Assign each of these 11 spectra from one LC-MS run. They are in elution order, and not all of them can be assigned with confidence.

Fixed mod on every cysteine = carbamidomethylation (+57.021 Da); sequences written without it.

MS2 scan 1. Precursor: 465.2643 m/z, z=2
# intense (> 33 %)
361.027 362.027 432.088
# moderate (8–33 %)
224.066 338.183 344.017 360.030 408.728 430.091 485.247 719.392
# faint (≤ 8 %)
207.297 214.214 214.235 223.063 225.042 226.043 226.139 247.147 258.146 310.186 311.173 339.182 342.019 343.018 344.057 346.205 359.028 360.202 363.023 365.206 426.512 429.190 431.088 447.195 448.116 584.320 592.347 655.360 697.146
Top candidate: K[+72.0211]HFVAQK [0.40] / anything else [0.60]
Annotation:
258.146 y2-NH3
310.186 a2
338.183 b2
346.205 y3
365.206 y6 2+
485.247 b3
584.320 b4
592.347 y5
655.360 b5

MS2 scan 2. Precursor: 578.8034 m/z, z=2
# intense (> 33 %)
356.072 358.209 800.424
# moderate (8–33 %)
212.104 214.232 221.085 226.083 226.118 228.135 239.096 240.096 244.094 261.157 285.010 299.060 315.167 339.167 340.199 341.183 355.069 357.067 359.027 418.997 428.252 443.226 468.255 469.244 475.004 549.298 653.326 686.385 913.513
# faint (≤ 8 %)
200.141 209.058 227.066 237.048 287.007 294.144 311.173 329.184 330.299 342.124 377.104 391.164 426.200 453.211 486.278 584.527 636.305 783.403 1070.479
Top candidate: ENLNK[+72.0211]QPNK [0.90]
Intensity explained: 55% | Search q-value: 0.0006 | Residues whose order the peaks leave open: E1-N2, K5-Q6, N8-K9
Annotation:
200.141 int NL-CO
212.104 int PN
226.083 b2-H2O
226.118 int QP
227.066 b2-NH3
228.135 int NL
244.094 b2
261.157 y2
315.167 int NK[+72.0211]
329.184 a3
339.167 b3-H2O
340.199 y3-H2O
341.183 y3-NH3
358.209 y3
428.252 int LNK[+72.0211]
443.226 int NK[+72.0211]Q
453.211 b4-H2O
468.255 y4-H2O
469.244 y4-NH3
653.326 b5-H2O
686.385 y5
783.403 y6-NH3
800.424 y6
913.513 y7

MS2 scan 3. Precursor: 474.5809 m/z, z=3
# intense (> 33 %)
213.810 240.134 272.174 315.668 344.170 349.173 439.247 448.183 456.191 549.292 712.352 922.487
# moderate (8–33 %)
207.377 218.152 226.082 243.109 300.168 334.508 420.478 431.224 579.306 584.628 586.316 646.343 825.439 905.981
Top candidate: ENQKPIYK[+72.0211]SDK [0.90]
Intensity explained: 35% | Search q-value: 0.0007 | Residues whose order the peaks leave open: E1-K4, S9-K11
Annotation:
226.082 b2-H2O
349.173 y3
549.292 y4
712.352 y5
825.439 y6
922.487 y7

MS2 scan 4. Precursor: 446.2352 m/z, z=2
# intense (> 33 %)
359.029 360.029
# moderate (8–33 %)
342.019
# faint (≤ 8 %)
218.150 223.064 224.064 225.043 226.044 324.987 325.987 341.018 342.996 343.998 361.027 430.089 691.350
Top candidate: K[+72.0211]NMDLAK [0.40] / anything else [0.60]
Annotation:
218.150 y2
691.350 y6

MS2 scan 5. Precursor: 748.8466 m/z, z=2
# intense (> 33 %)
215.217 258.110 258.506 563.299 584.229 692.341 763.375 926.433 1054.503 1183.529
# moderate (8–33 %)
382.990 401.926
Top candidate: ANQEQYAEGK[+72.0211]MR [0.85] / anything else [0.15]
Intensity explained: 70% | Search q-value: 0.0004 | Residues whose order the peaks leave open: A1-Q3, G9-R12
Annotation:
258.110 int QE
563.299 y4
692.341 y5
763.375 y6
926.433 y7
1054.503 y8
1183.529 y9

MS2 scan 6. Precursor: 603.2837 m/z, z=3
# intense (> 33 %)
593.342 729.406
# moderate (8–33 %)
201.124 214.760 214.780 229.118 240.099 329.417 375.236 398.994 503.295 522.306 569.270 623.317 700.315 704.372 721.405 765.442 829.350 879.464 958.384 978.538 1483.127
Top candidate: RPAEDMEEEQAFK[+72.0211]R [0.75] / anything else [0.25]
Annotation:
375.236 y2
522.306 y3
569.270 b5
593.342 y4
700.315 b6
704.372 y5-NH3
721.405 y5
829.350 b7
958.384 b8

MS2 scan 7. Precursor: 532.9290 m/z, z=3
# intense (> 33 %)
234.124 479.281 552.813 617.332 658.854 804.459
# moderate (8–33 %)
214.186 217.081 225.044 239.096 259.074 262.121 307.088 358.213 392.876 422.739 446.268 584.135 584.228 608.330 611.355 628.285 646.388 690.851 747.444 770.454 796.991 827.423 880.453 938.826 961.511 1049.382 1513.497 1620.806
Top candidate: SEM[+15.9949]EFIESK[+72.0211]RPR [0.70] / anything else [0.30]
Annotation:
217.081 b2
358.213 y5 2+
422.739 y6 2+
479.281 y7 2+
552.813 y8 2+
608.330 y9-H2O 2+
611.355 y4-NH3
617.332 y9 2+
658.854 y10-CH4SO 2+
690.851 y10 2+
827.423 y6-NH3

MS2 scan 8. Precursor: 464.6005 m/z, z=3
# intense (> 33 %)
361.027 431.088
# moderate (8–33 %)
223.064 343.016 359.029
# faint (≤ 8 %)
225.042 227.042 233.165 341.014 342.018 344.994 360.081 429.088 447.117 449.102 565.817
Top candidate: FIVNTLK[+72.0211]DGRR via the M+1 peak [0.35] / anything else [0.65]
Annotation:
233.165 a2
565.817 y9 2+

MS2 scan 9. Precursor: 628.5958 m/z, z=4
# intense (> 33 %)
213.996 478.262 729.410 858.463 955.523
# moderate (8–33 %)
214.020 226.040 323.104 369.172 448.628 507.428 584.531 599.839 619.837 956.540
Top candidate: DPLSANHSLKPLPSVPEEKK[+72.0211]PR [0.20] / DPLSANHSLKPLPSVPEEK[+72.0211]KPR [0.20] / anything else [0.60]
The doubt is over which residue is modified.
Annotation (best match):
478.262 y7 2+
599.839 y21 4+
619.837 y10 2+
729.410 y19 3+
858.463 y6
955.523 y7

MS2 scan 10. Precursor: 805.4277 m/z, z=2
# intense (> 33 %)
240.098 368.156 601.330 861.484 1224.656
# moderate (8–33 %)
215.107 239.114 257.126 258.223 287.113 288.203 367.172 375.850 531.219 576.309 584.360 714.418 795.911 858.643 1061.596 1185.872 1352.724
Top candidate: QQQYK[+72.0211]FLPSELR via the M+1 peak [0.90]
Intensity explained: 81% | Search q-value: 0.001 | Residues whose order the peaks leave open: P8-E10, L11-R12
Annotation:
239.114 b2-H2O
240.098 b2-NH3
257.126 b2
288.203 y2
367.172 b3-H2O
368.156 b3-NH3
531.219 b4-NH3
601.330 y5
714.418 y6
795.911 precursor-H2O 2+
861.484 y7
1061.596 y8
1224.656 y9
1352.724 y10

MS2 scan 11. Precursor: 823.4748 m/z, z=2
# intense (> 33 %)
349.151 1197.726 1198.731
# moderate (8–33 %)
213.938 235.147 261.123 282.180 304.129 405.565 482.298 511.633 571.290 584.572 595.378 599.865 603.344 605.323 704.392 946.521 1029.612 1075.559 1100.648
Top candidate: ANYVPALK[+72.0211]LNQTLK via the M+1 peak [0.40] / anything else [0.60]
Annotation:
282.180 int PAL
349.151 b3
482.298 int PALK[+72.0211]
595.378 int PALK[+72.0211]L
603.344 y5
1029.612 y8
1100.648 y9
1197.726 y10
1198.731 y10 isotope

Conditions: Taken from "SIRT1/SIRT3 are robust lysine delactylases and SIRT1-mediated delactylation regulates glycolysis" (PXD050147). The sample under study is from Homo sapiens. Sample details: strain: HepG2; material: cells; health: hepatoblastoma; genotype: SIRT1 knockout; extract: lysine lactylation peptide enrichment (pan anti-Kla). The protease used was trypsin. Fragment spectra were generated by HCD and measured on Q Exactive HF.